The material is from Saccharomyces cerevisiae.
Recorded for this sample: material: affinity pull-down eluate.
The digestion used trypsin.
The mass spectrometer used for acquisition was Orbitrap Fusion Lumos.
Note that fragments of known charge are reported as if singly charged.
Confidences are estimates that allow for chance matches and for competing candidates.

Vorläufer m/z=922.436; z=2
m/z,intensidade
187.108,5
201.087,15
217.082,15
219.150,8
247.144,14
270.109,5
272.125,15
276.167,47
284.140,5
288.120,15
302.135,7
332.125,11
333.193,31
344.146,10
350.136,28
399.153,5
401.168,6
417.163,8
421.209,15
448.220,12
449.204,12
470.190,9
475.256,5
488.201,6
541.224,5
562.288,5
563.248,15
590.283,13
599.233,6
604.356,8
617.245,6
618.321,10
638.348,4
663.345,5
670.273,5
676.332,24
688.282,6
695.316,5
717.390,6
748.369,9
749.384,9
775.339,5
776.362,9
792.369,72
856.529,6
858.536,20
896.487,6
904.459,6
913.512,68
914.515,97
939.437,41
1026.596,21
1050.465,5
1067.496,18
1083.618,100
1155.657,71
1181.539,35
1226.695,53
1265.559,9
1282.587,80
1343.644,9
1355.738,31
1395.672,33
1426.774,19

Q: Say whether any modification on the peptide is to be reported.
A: No modifications to list.

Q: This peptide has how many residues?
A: Peptide length = 16 residues.

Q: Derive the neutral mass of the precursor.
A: 1842.857 Da, found by subtracting 1.00728 from the m/z and multiplying the difference by 2.

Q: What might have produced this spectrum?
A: FSDVITNQFPSMTNSR, near certain, 99%

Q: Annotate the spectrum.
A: internal-SDV (302.135); b3-H2O+ (332.125); b3+ (350.136); a4+ (421.209); b4+ (449.204); b5+ (562.288); y6+ (695.316); y7-NH3+ (775.339); y7+ (792.369); y8+ (939.437); y9-NH3+ (1050.465); y9+ (1067.496); y10+ (1181.539); y11-NH3+ (1265.559); y11+ (1282.587); y12+ (1395.672)

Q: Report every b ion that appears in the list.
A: b3, b4 and b5.

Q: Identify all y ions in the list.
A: y6, y7, y8, y9, y10, y11 and y12.

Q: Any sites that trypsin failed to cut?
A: Missed sites: 0.